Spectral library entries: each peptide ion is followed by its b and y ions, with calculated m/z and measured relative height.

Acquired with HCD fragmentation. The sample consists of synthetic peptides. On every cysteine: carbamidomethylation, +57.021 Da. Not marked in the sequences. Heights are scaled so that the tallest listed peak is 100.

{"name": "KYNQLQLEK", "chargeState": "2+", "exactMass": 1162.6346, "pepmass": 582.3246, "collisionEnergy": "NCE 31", "Mz": [147.1128, 276.1554, 292.1656, 324.1792, 388.2085, 389.2395, 518.2771, 534.2671, 630.3821, 647.3511, 775.4097, 872.4836, 888.4938, 1017.5364, 1035.5470], "h": [61, 28, 11, 5, 12, 30, 5, 11, 19, 18, 28, 88, 30, 28, 100], "ann": ["y1", "y2", "b2", "b5 2+", "b6 2+", "y3", "y8 2+", "b4", "y5", "b5", "b6", "y7", "b7", "b8", "y8"]}

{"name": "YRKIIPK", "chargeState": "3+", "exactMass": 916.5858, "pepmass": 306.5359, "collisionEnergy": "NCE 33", "Mz": [147.1128, 244.1656, 281.1790, 320.1717, 357.2496, 448.2667, 561.3508, 674.4348], "h": [46, 100, 14, 32, 8, 61, 16, 3], "ann": ["y1", "y2", "b4 2+", "b2", "y3", "b3", "b4", "b5"]}

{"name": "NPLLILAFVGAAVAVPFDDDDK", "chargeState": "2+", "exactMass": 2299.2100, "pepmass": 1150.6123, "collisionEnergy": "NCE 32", "Mz": [147.1128, 212.1030, 325.1870, 377.1667, 438.2711, 492.1936, 551.3552, 607.2206, 664.4392, 735.4763, 754.2890, 851.3417, 882.5447, 950.4102, 981.6132, 1021.4473, 1038.6346, 1109.6718, 1120.5157, 1180.7089, 1191.5529, 1262.5900, 1319.6113, 1418.6798, 1565.7482, 1636.7853, 1749.8694], "h": [2, 6, 20, 4, 26, 7, 18, 8, 11, 16, 4, 100, 9, 16, 5, 11, 3, 3, 5, 1, 6, 3, 12, 4, 4, 4, 4], "ann": ["y1", "b2", "b3", "y3", "b4", "y4", "b5", "y5", "b6", "b7", "y6", "y7", "b8", "y8", "b9", "y9", "b10", "b11", "y10", "b12", "y11", "y12", "y13", "y14", "y15", "y16", "y17"]}

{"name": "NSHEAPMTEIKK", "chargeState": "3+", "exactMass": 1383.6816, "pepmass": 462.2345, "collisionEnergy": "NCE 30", "Mz": [147.1128, 202.0822, 270.1141, 275.2078, 309.6947, 318.6404, 339.1411, 388.2918, 423.7413, 434.6845, 468.1837, 517.3344, 539.2208, 592.3106, 618.3821, 635.8267, 636.2736, 749.4226, 767.3141, 846.4753, 917.5125, 997.4044], "h": [17, 3, 5, 23, 15, 40, 7, 24, 19, 2, 20, 25, 100, 12, 78, 3, 11, 17, 10, 8, 4, 2], "ann": ["y1", "b2", "b5 2+", "y2", "y5 2+", "b6 2+", "b3", "y3", "y7 2+", "b8 2+", "b4", "y4", "b5", "y10 2+", "y5", "y11 2+", "b6", "y6", "b7", "y7", "y8", "b9"]}

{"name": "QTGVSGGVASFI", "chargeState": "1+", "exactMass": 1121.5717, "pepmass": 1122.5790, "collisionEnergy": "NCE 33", "Mz": [230.1135, 279.1703, 287.1350, 366.2024, 386.2034, 473.2354, 587.2784, 686.3468, 757.3839, 844.4159, 991.4843], "h": [100, 46, 77, 12, 85, 27, 65, 46, 35, 8, 12], "ann": ["b2", "y2", "b3", "y3", "b4", "b5", "b7", "b8", "b9", "b10", "b11"]}

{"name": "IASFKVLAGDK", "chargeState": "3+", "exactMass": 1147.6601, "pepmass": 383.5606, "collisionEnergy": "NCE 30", "Mz": [147.1128, 185.1284, 262.1397, 319.1612, 365.7265, 390.1983, 439.2607, 444.2711, 482.7767, 503.2824, 518.2953, 602.3508, 646.3923, 730.4457, 877.5142, 964.5462], "h": [30, 30, 18, 38, 27, 71, 26, 10, 55, 72, 65, 100, 12, 68, 19, 5], "ann": ["y1", "b2", "y2", "y3", "y7 2+", "y4", "y8 2+", "b9 2+", "y9 2+", "y5", "y10 2+", "y6", "b6", "y7", "y8", "y9"]}

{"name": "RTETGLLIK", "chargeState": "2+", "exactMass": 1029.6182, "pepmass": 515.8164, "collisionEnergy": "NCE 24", "Mz": [147.1128, 260.1969, 329.6796, 373.2809, 386.2216, 387.1987, 442.7636, 545.2678, 644.4341, 658.3519, 771.4359, 874.5244, 884.5200], "h": [51, 34, 4, 5, 12, 6, 4, 5, 4, 34, 100, 5, 76], "ann": ["y1", "y2", "b6 2+", "y3", "b7 2+", "b3", "b8 2+", "b5", "y6", "b6", "b7", "y8", "b8"]}

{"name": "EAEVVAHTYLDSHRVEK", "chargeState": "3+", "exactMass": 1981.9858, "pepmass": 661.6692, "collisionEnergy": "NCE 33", "Mz": [147.1128, 201.0870, 276.1554, 330.1296, 334.6956, 375.2238, 378.2116, 429.1980, 435.7250, 492.2671, 528.2664, 531.3250, 573.7988, 624.3226, 668.3839, 692.8521, 728.3706, 755.4158, 777.9048, 827.4390, 837.4101, 854.4261, 870.4428, 891.9603, 918.9474, 927.4789, 983.5269, 1000.4734, 1146.5902, 1247.6378, 1384.6968, 1455.7339], "h": [15, 38, 4, 34, 7, 5, 36, 9, 5, 2, 2, 9, 5, 21, 11, 59, 91, 35, 100, 44, 4, 4, 32, 42, 8, 11, 19, 2, 24, 27, 4, 1], "ann": ["y1", "b2", "y2", "b3", "y5 2+", "y3", "y6 2+", "b4", "y7 2+", "y8 2+", "b5", "y4", "y9 2+", "y10 2+", "y5", "y11 2+", "y12 2+", "y6", "y13 2+", "y14 2+", "b8", "b15 2+", "y7", "y15 2+", "b16 2+", "y16 2+", "y8", "b9", "y9", "y10", "y11", "y12"]}

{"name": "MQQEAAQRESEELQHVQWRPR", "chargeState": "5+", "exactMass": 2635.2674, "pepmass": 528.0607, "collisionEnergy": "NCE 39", "Mz": [175.1190, 260.1064, 272.1717, 326.8509, 371.7090, 388.1649, 407.2318, 421.2432, 428.2728, 489.7727, 553.8019, 610.3440, 614.3521, 617.3187, 660.0049, 674.8653, 683.6840, 707.3630, 739.3866, 742.4107, 750.3772, 782.9026, 841.4791, 847.4239, 978.5380], "h": [36, 39, 46, 14, 18, 4, 3, 51, 7, 100, 67, 51, 13, 15, 24, 34, 57, 65, 21, 28, 38, 16, 23, 21, 7], "ann": ["y1", "b2", "y2", "y7 3+", "y5 2+", "b3", "y9 3+", "y6 2+", "y3", "y7 2+", "y8 2+", "y9 2+", "y4", "y14 3+", "y15 3+", "y10 2+", "y16 3+", "y17 3+", "y11 2+", "y5", "y18 3+", "y12 2+", "y6", "y13 2+", "y7"]}

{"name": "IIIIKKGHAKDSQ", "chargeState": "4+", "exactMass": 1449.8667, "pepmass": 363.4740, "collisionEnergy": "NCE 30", "Mz": [147.0764, 227.1754, 234.1084, 340.2595, 343.1668, 349.1354, 371.2121, 371.6776, 408.9068, 435.7250, 446.6015, 477.2303, 499.7725, 556.3146, 612.8566, 685.3264, 742.3478, 870.4428, 998.5378], "h": [22, 50, 12, 2, 3, 2, 4, 3, 19, 21, 13, 8, 60, 100, 38, 6, 22, 22, 5], "ann": ["y1", "b2", "y2", "b3", "y6 2+", "y3", "y10 3+", "y7 2+", "y11 3+", "y8 2+", "y12 3+", "y4", "y9 2+", "y10 2+", "y11 2+", "y6", "y7", "y8", "y9"]}

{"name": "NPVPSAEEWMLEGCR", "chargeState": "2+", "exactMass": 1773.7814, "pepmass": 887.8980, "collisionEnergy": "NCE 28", "Mz": [175.1190, 212.1030, 311.1714, 392.1711, 521.2137, 634.2977, 732.8159, 765.3382, 782.3502, 830.8765, 951.4175, 1080.4601, 1209.5027, 1280.5398, 1367.5719, 1464.6246, 1563.6930], "h": [2, 33, 72, 8, 5, 5, 31, 6, 9, 2, 8, 7, 5, 4, 5, 100, 2], "ann": ["y1", "b2", "b3", "y3", "y4", "y5", "y12 2+", "y6", "y13 2+", "y14 2+", "y7", "y8", "y9", "y10", "y11", "y12", "y13"]}

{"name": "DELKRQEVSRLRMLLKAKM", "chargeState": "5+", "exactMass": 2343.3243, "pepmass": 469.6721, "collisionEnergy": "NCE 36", "Mz": [150.0583, 245.0768, 278.1533, 321.6821, 349.1904, 414.5581, 482.6317, 486.2558, 495.8012, 525.6459, 568.3322, 666.0543, 689.7333, 700.7589], "h": [100, 38, 14, 2, 4, 2, 8, 4, 3, 1, 5, 13, 8, 2], "ann": ["y1", "b2", "y2", "b5 2+", "y3", "b10 3+", "y12 3+", "b4", "y8 2+", "y13 3+", "y14 3+", "b16 3+", "b17 3+", "y17 3+"]}